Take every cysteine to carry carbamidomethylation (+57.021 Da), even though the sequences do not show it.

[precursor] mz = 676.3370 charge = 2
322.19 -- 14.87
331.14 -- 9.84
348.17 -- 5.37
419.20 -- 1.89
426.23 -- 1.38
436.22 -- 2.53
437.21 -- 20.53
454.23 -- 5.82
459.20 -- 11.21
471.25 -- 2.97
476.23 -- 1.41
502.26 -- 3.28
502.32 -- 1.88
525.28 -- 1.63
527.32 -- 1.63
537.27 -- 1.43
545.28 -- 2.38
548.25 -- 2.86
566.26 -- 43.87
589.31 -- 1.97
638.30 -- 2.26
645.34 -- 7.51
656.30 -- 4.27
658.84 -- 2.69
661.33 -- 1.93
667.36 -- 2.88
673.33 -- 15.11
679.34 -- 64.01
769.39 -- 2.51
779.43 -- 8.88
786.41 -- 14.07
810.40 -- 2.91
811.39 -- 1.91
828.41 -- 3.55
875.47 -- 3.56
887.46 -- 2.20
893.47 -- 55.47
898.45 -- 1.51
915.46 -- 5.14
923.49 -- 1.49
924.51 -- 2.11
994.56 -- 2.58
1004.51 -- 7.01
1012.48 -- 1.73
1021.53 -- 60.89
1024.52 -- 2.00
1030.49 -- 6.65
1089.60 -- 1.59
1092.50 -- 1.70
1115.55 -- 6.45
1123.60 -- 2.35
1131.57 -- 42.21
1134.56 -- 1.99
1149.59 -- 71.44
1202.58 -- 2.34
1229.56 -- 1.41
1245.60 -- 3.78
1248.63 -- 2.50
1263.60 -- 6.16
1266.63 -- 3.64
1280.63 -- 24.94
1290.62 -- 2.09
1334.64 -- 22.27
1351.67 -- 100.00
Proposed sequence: AMQQK(hib)LEDFR
Est. probability: 0.90
Other candidates: -
Modified residues: hydroxyisobutyrylation on K5
Molecular formula: C58H94N16O19S
Monoisotopic mass: 1350.6602 Da
Precursor mass error: -0.5 ppm
Cleavages seen: 8 of 9
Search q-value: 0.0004
Protein: Alpha-actinin-1 (Actn1, Q7TPR4)
Position in protein: 308-317
Species: Mus musculus
Stretches of unproven order: F9-R10
Peaks accounted for:
- y2+, 322.19
- y3+, 437.21
- y4+, 566.26
- y5+, 679.34
- y6+, 893.47
- y7+, 1021.53
- y8+, 1149.59
- y9+, 1280.63
- b3+, 331.14
- b4+, 459.20
- b5+, 673.33
- b6+, 786.41
- b7+, 915.46
- b8+, 1030.49
- y3-H2O+, 419.20
- y4-H2O+, 548.25
- y5-H2O+, 661.33
- y7-NH3+, 1004.51
- y7-H2O++, 502.26
- y8-H2O+, 1131.57
- y9-NH3+, 1263.60
- b5-NH3+, 656.30
- b6-NH3+, 769.39
- b8-H2O+, 1012.48
- a5+, 645.34
- a7+, 887.46
- prec+, 1351.67
- QQK(hib) internal, 471.25

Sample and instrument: The origin of the sample is Mus musculus. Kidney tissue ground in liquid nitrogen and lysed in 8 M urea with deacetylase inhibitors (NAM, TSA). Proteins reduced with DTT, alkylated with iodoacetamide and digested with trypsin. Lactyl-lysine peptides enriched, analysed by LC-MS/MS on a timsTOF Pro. The proteins had been digested by trypsin. Analysis was carried out on timsTOF Pro. Fragment peaks have been charge-reduced to 1+ wherever their charge could be determined.